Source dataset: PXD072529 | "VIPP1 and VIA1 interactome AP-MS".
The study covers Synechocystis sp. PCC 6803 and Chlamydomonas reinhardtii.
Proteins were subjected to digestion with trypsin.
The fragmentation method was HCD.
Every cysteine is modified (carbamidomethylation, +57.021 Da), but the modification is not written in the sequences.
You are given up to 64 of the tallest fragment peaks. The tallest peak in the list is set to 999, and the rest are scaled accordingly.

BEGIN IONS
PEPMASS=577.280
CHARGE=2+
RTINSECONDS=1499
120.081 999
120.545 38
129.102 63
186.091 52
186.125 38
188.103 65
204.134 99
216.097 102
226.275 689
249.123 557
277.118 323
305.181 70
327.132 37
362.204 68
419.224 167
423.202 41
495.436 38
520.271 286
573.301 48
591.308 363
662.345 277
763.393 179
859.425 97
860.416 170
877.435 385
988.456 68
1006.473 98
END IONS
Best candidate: FENTAATGGTGK
Confidence: 99%
Molecular formula: C48H76N14O19 | Backbone bonds with an ion: 10 of 11 | Observed mass: 1152.545 Da | Residues the ladder does not order: G11-K12
Matched peaks: {"204.134": "y2", "305.181": "y3", "362.204": "y4", "419.224": "y5", "520.271": "y6", "591.308": "y7", "662.345": "y8", "763.393": "y9", "877.435": "y10", "1006.473": "y11", "277.118": "b2", "129.102": "y1-H2O", "186.125": "y2-H2O", "573.301": "y7-H2O", "859.425": "y10-H2O", "860.416": "y10-NH3", "249.123": "a2", "188.103": "int NT-CO", "216.097": "int NT", "120.081": "imm F"}